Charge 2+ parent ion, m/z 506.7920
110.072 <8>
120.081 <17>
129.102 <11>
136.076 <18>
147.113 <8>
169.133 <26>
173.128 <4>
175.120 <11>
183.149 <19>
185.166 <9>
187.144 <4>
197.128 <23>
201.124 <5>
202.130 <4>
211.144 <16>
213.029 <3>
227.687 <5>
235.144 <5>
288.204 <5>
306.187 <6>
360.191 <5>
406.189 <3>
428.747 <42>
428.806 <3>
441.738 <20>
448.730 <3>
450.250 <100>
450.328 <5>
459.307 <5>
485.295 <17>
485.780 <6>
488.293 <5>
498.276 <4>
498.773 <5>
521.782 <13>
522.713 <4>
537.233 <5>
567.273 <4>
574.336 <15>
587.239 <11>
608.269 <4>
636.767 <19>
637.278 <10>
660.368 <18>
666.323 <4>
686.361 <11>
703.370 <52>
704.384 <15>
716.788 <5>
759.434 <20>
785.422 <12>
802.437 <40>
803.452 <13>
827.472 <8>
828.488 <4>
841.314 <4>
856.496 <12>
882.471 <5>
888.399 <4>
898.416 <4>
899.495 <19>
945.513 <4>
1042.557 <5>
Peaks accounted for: 169.133 (internal PV-CO) | 175.120 (y1) | 183.149 (a2) | 197.128 (internal PV) | 211.144 (b2) | 288.204 (y2) | 441.738 (y7-NH3 2+) | 450.250 (y7 2+) | 459.307 (y3) | 498.276 (prec-NH3 2+) | 498.773 (prec-NH3 2+ iso1) | 574.336 (y4) | 703.370 (y5) | 785.422 (y6-NH3) | 802.437 (y6) | 882.471 (y7-NH3) | 899.495 (y7)
Leading candidate: LPVEDK(+43.01)IR - probable, 90%
Modified residues: carbamylation on K6
Molecular formula: C44H77N13O14
Error: -1.8 ppm
Explained intensity: 49%
Bonds covered: 7 of 7
Protein match: C-1-tetrahydrofolate synthase, cytoplasmic (MTHFD1, P11586)
Measured neutral mass: 1011.569 Da
Order not shown by the fragments: none

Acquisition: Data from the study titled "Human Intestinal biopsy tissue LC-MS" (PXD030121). Source species: Homo sapiens. Sample details: material: colon biopsy tissue; clinical group: severe ulcerative colitis; treatment: none (no infliximab history). The proteins had been digested by trypsin. Instrument and fragmentation method: Orbitrap Exploris 480, HCD.